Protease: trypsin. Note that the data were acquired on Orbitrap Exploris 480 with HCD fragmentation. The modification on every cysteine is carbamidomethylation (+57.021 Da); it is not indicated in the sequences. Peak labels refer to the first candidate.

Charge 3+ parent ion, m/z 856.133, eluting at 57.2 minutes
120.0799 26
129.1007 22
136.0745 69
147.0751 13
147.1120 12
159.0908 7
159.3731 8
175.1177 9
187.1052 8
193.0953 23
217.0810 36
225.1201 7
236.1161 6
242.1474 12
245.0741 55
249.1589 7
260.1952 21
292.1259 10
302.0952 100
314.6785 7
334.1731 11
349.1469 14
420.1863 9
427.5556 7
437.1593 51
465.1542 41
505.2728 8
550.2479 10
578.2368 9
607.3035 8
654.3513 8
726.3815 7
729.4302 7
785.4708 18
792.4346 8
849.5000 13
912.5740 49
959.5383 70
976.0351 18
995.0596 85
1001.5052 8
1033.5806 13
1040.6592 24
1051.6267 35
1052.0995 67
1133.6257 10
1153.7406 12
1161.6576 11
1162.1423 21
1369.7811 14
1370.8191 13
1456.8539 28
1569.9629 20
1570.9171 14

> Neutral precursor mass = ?
2565.377 Da = 3 × (m/z − 1.00728).

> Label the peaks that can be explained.
129.1007 y(1)-H2O; 136.0745 imm(Y); 147.1120 y(1); 217.0810 a(2); 242.1474 int. QI; 245.0741 b(2); 260.1952 y(2); 292.1259 int. YQ; 302.0952 b(3); 334.1731 int. GYI; 349.1469 int. GYQ; 420.1863 int. AGYQ; 465.1542 b(4); 550.2479 a(5); 578.2368 b(5); 785.4708 y(14)++; 849.5000 y(15)++; 912.5740 y(8); 959.5383 y(17)++; 995.0596 y(18)++; 1040.6592 y(9); 1153.7406 y(10); 1161.6576 y(21)++; 1456.8539 y(13); 1569.9629 y(14)

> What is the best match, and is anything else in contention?
DEGYIAGYQISSEIKPLLSIELK
Conf.: good, 90%

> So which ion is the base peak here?
m/z 302.0952 represents b(3), namely the first 3 residues (DEG), charge 1+.

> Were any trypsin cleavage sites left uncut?
Missed sites: 0.